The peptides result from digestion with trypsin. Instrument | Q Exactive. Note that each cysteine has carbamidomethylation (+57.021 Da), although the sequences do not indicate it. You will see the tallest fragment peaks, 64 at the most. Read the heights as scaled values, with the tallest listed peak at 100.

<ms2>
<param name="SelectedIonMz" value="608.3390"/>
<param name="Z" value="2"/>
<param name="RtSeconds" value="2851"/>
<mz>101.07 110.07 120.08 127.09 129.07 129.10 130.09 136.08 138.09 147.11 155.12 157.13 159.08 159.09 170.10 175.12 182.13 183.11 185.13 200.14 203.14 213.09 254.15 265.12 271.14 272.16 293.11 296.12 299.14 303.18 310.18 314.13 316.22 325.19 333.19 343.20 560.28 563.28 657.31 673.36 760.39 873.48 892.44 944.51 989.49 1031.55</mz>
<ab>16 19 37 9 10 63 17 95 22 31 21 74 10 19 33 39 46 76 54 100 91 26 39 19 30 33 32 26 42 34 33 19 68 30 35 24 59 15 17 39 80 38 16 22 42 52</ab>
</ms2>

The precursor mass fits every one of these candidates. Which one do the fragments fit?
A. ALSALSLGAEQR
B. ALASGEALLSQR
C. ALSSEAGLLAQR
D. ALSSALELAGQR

A - ALSALSLGAEQR. b and y ions with a match: 11 for A, 6 for B, 6 for C and 7 for D.

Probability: 99%
Marked peaks: 101.07 imm(Q), 157.13 a2, 175.12 y1, 185.13 b2, 254.15 b3-H2O, 272.16 b3, 303.18 y2, 325.19 b4-H2O, 343.20 b4, 560.28 y5, 673.36 y6, 760.39 y7, 873.48 y8, 944.51 y9, 1031.55 y10